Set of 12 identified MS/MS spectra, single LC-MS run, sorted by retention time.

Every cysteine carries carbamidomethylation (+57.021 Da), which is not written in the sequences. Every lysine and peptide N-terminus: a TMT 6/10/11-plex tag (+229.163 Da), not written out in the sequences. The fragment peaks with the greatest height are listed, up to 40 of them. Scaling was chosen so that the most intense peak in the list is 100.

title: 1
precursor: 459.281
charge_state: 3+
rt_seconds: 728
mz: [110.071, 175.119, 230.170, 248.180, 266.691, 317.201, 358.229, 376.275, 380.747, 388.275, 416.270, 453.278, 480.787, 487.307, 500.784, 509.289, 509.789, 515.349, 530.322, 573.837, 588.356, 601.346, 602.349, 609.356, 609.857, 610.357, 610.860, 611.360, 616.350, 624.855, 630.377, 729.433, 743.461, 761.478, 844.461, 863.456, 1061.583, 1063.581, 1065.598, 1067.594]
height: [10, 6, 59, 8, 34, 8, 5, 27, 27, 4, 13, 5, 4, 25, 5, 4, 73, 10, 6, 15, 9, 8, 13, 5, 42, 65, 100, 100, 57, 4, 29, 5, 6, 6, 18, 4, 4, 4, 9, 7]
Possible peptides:
  SVAEIDRK (prob. 0.99)
Annotated peaks: 230.170 (intact tag), 266.691 (y2²⁺), 317.201 (b1), 376.275 (y1), 380.747 (y4²⁺), 388.275 (a2), 416.270 (b2), 453.278 (prec-H2O³⁺), 480.787 (y6²⁺), 487.307 (b3), 500.784 (b7²⁺), 515.349 (y2-NH3), 530.322 (y7²⁺), 588.356 (a4), 616.350 (b4), 630.377 (y3-NH3), 729.433 (b5), 743.461 (y4-NH3), 844.461 (b6)

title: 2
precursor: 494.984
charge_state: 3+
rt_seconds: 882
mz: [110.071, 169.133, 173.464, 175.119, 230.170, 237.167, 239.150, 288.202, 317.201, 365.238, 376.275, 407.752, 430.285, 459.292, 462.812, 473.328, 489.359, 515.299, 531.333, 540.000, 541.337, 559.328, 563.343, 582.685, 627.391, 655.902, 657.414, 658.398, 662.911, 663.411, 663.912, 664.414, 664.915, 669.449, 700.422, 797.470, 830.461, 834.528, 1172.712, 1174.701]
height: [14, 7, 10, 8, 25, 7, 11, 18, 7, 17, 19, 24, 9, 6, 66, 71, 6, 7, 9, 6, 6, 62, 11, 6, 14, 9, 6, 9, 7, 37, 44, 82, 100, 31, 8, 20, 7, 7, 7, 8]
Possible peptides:
  SIEVRPVPK (prob. 0.99)
Annotated peaks: 230.170 (intact tag), 237.167 (y2²⁺), 317.201 (b1), 376.275 (y1), 407.752 (b5²⁺), 430.285 (b2), 462.812 (y6²⁺), 473.328 (y2), 531.333 (a3), 559.328 (b3), 658.398 (b4), 669.449 (y4), 797.470 (b5-NH3)

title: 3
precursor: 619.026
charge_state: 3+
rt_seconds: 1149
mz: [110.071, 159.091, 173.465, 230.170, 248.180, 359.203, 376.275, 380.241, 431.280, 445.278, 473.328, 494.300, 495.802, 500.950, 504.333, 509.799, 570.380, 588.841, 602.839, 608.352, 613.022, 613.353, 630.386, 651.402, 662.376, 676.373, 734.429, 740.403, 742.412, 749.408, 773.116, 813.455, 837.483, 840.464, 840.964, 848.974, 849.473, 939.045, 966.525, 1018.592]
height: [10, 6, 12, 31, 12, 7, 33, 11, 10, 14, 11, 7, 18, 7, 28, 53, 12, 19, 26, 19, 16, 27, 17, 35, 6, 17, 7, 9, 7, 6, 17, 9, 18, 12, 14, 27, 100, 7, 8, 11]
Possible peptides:
  KSSQEWFQK (prob. 0.99)
Annotated peaks: 159.091 (imm W), 230.170 (intact tag), 376.275 (y1), 445.278 (b4²⁺), 504.333 (y2), 509.799 (b5²⁺), 602.839 (b6²⁺), 613.022 (prec-H2O³⁺), 613.353 (prec-NH3³⁺), 651.402 (y3), 676.373 (b7²⁺), 740.403 (b8²⁺), 837.483 (y4), 966.525 (y5), 1018.592 (b5)

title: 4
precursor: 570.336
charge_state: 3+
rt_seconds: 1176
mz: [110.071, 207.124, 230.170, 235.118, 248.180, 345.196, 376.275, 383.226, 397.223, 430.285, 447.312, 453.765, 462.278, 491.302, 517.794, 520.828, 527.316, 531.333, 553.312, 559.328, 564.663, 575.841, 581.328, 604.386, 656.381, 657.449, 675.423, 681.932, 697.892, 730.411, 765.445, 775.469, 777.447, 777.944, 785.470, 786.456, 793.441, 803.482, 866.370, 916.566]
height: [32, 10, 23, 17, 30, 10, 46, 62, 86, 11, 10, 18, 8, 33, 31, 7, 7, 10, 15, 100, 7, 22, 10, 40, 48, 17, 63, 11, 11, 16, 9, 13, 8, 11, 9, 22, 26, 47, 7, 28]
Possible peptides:
  SIEPHLQALDK (prob. 0.99)
Annotated peaks: 110.071 (imm H), 207.124 (internal-PH-CO), 230.170 (intact tag), 235.118 (internal-PH), 376.275 (y1), 397.223 (b5²⁺), 430.285 (b2), 453.765 (b6²⁺), 491.302 (y2), 517.794 (b7²⁺), 527.316 (y7²⁺), 531.333 (a3), 553.312 (b8²⁺), 559.328 (b3), 564.663 (prec-NH3³⁺), 575.841 (y8²⁺), 604.386 (y3), 656.381 (b4), 675.423 (y4), 765.445 (a5), 785.470 (y5-H2O), 786.456 (y5-NH3), 793.441 (b5), 803.482 (y5), 916.566 (y6)

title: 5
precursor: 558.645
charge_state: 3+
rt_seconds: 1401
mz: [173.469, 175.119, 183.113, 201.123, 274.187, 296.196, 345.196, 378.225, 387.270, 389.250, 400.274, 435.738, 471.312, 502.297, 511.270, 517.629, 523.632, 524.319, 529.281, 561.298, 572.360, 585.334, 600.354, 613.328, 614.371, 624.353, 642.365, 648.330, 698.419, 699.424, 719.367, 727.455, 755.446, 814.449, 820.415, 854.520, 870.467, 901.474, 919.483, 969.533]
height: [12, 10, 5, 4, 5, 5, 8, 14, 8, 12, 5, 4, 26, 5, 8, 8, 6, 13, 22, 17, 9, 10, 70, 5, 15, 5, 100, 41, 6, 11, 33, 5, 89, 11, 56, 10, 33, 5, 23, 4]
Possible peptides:
  DPSIIVTASGDTLR (prob. 0.99)
Annotated peaks: 175.119 (y1), 183.113 (internal-SI-H2O), 201.123 (internal-SI), 345.196 (b1), 389.250 (y3), 511.270 (b3-H2O), 529.281 (b3), 561.298 (y5), 614.371 (a4), 624.353 (b4-H2O), 642.365 (b4), 648.330 (y6), 719.367 (y7), 727.455 (a5), 755.446 (b5), 820.415 (y8), 854.520 (b6), 901.474 (y9-H2O), 919.483 (y9)

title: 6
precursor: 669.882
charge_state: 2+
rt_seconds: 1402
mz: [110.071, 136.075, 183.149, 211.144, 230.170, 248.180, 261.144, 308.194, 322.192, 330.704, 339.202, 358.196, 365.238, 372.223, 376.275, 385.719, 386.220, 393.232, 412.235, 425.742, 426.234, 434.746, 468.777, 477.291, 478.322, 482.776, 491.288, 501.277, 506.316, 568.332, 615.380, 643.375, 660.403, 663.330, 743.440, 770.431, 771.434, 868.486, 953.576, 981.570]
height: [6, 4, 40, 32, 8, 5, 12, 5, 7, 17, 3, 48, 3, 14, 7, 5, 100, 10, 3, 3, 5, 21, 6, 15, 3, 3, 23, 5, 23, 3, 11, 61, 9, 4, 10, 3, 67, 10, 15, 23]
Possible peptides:
  YLHQPLPLE (prob. 0.99)
Annotated peaks: 110.071 (imm H), 136.075 (imm Y), 183.149 (internal-PL-CO), 211.144 (internal-PL), 230.170 (intact tag), 261.144 (y2), 308.194 (internal-PLP), 339.202 (internal-QPL), 358.196 (y3), 365.238 (a1), 386.220 (b4²⁺), 393.232 (b1), 425.742 (b5-H2O²⁺), 426.234 (b5-NH3²⁺), 434.746 (b5²⁺), 478.322 (a2), 482.776 (b6-NH3²⁺), 491.288 (b6²⁺), 506.316 (b2), 568.332 (y5), 615.380 (a3), 643.375 (b3), 743.440 (a4), 771.434 (b4), 868.486 (b5), 953.576 (a6), 981.570 (b6)

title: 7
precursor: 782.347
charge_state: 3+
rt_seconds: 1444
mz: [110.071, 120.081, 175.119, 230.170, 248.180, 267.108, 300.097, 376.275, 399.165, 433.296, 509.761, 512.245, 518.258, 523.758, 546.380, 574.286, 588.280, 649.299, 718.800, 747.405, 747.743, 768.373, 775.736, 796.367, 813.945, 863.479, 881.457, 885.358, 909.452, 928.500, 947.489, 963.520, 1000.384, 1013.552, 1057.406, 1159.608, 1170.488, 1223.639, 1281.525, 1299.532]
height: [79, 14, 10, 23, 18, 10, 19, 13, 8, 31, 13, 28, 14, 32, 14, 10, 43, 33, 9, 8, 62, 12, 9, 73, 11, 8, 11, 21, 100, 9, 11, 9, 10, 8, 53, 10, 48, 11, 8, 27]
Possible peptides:
  QCMFLHELGDEEDSYSR (prob. 0.99)
Annotated peaks: 110.071 (imm H), 120.081 (imm F), 175.119 (y1), 230.170 (intact tag), 267.108 (internal-HE), 512.245 (y4), 518.258 (b2), 523.758 (b6²⁺), 588.280 (b7²⁺), 649.299 (b3), 718.800 (y12²⁺), 768.373 (a4), 796.367 (b4), 881.457 (a5), 885.358 (y7), 909.452 (b5), 1000.384 (y8), 1057.406 (y9), 1170.488 (y10), 1281.525 (y11-H2O), 1299.532 (y11)

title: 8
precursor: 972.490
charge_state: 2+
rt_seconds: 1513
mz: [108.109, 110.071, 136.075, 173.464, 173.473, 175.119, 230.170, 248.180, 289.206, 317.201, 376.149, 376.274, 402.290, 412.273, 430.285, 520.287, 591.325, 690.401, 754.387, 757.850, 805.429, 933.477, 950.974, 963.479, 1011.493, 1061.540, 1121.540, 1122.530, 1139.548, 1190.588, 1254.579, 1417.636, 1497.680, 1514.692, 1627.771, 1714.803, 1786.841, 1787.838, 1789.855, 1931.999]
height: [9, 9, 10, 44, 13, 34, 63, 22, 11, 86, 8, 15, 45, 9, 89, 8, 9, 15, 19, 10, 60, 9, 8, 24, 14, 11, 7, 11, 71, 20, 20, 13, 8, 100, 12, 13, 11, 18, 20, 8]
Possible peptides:
  SLPYDQQEYATMLR (prob. 0.99)
Annotated peaks: 136.075 (imm Y), 175.119 (y1), 230.170 (intact tag), 289.206 (a1), 317.201 (b1), 376.149 (internal-PYD), 402.290 (a2), 412.273 (b2-H2O), 430.285 (b2), 520.287 (y4), 591.325 (y5), 690.401 (b4), 754.387 (y6), 757.850 (y12²⁺), 805.429 (b5), 933.477 (b6), 963.479 (prec-H2O²⁺), 1011.493 (y8), 1061.540 (b7), 1121.540 (y9-H2O), 1122.530 (y9-NH3), 1139.548 (y9), 1190.588 (b8), 1254.579 (y10), 1417.636 (y11), 1497.680 (y12-NH3), 1514.692 (y12), 1627.771 (y13)

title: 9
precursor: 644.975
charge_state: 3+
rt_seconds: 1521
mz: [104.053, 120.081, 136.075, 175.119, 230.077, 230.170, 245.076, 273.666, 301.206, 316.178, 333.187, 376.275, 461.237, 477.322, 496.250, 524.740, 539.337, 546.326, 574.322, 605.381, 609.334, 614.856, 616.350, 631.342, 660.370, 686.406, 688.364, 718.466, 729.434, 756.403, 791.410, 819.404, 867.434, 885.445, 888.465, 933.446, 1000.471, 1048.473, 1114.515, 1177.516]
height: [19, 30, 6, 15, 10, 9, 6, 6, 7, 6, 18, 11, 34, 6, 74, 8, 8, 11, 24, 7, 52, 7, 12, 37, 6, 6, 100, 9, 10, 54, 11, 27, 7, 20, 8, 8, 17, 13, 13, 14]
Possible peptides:
  ACIGGMNDEFIYSAR (prob. 0.99)
Annotated peaks: 104.053 (imm M), 120.081 (imm F), 136.075 (imm Y), 175.119 (y1), 230.077 (internal-ND), 230.170 (intact tag), 245.076 (internal-DE), 301.206 (b1), 333.187 (y3), 461.237 (b2), 496.250 (y4), 546.326 (a3), 574.322 (b3), 609.334 (y5), 631.342 (b4), 660.370 (a5), 688.364 (b5), 756.403 (y6), 791.410 (a6), 819.404 (b6), 867.434 (y7-H2O), 885.445 (y7), 933.446 (b7), 1000.471 (y8), 1048.473 (b8), 1114.515 (y9), 1177.516 (b9)

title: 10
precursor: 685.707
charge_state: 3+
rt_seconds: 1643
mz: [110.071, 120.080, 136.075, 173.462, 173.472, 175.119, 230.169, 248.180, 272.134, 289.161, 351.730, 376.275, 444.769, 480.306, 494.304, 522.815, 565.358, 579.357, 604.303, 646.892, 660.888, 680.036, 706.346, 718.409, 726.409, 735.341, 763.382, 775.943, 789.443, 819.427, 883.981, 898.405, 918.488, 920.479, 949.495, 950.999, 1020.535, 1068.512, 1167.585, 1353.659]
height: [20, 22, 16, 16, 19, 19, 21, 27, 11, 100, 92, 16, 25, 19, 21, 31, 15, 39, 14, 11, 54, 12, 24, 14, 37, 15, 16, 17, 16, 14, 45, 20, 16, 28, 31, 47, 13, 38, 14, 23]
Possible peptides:
  KDWVGLYMVTDNR (prob. 0.99)
Annotated peaks: 136.075 (imm Y), 175.119 (y1), 230.169 (intact tag), 272.134 (y2-NH3), 289.161 (y2), 351.730 (b2²⁺), 444.769 (b3²⁺), 494.304 (b4²⁺), 522.815 (b5²⁺), 579.357 (b6²⁺), 604.303 (y5), 660.888 (b7²⁺), 680.036 (prec-NH3³⁺), 726.409 (b8²⁺), 735.341 (y6), 775.943 (b9²⁺), 883.981 (b11²⁺), 898.405 (y7), 1068.512 (y9), 1167.585 (y10), 1353.659 (y11)
Further peaks fit a co-eluting peptide: NIFGGAETLTINASTGTR (3+, m/z 684.70): 706.346 (y7), 718.409 (b5), 789.443 (b6), 819.427 (y8), 918.488 (b7), 920.479 (y9)

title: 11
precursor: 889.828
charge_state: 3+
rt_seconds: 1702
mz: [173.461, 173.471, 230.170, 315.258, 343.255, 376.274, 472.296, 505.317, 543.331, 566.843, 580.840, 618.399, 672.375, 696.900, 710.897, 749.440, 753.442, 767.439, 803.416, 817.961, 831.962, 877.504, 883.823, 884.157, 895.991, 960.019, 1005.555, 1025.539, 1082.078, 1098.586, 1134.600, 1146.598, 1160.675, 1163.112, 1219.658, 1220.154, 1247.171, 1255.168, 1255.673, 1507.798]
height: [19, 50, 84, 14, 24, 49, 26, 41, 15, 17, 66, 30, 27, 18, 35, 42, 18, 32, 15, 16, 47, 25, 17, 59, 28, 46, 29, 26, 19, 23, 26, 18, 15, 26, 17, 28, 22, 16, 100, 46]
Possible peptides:
  IEAEMKPYLEQQMIEK (prob. 0.99)
Annotated peaks: 230.170 (intact tag), 315.258 (a1), 343.255 (b1), 376.274 (y1), 472.296 (b2), 505.317 (y2), 543.331 (b3), 580.840 (b6²⁺), 618.399 (y3), 672.375 (b4), 710.897 (b8²⁺), 749.440 (y4), 767.439 (b9²⁺), 803.416 (b5), 831.962 (b10²⁺), 877.504 (y5), 883.823 (prec-H2O³⁺), 884.157 (prec-NH3³⁺), 895.991 (b11²⁺), 960.019 (b12²⁺), 1005.555 (y6), 1025.539 (b13²⁺), 1082.078 (b14²⁺), 1098.586 (y14²⁺), 1134.600 (y7), 1146.598 (b15²⁺), 1160.675 (b6), 1163.112 (y15²⁺), 1507.798 (y10)

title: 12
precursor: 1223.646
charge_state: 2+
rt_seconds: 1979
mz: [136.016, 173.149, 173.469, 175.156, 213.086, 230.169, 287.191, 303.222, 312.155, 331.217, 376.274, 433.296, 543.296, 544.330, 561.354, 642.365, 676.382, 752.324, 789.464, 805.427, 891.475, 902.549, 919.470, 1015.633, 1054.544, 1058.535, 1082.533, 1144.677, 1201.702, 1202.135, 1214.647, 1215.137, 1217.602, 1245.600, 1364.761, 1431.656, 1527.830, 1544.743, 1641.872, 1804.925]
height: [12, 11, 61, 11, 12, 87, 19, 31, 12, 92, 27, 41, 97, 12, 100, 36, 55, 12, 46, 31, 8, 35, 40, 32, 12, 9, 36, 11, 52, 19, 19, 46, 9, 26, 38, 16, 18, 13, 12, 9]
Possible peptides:
  TPDVYNYYGELLLDQGK (prob. 0.99)
Annotated peaks: 213.086 (internal-PD), 230.169 (intact tag), 303.222 (a1), 312.155 (internal-PDV), 331.217 (b1), 376.274 (y1), 433.296 (y2), 543.296 (b3), 544.330 (y3-NH3), 561.354 (y3), 642.365 (b4), 676.382 (y4), 752.324 (internal-PDVYNY), 789.464 (y5), 805.427 (b5), 891.475 (a6), 902.549 (y6), 919.470 (b6), 1015.633 (y7), 1054.544 (a7), 1058.535 (y16²⁺), 1082.533 (b7), 1144.677 (y8), 1201.702 (y9), 1214.647 (prec-H2O²⁺), 1215.137 (prec-NH3²⁺), 1217.602 (a8), 1245.600 (b8), 1364.761 (y10), 1431.656 (b10), 1527.830 (y11), 1544.743 (b11), 1641.872 (y12), 1804.925 (y13)

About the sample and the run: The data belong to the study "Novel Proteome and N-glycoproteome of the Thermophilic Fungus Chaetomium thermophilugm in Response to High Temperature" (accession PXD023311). Species sampled: Thermochaetoides thermophila. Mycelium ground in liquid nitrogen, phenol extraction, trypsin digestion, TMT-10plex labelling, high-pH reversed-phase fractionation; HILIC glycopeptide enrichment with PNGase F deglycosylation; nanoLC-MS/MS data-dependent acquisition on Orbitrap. Recorded for this sample: strain: CGMCC 3.17990; material: mycelium; medium: CCM medium; time: 3 days growth; temperature: 30, 50 and 55 °C mixed in one TMT set; fraction: 1. The protease here was trypsin. MS2 spectra: HCD, acquired on Q Exactive Plus.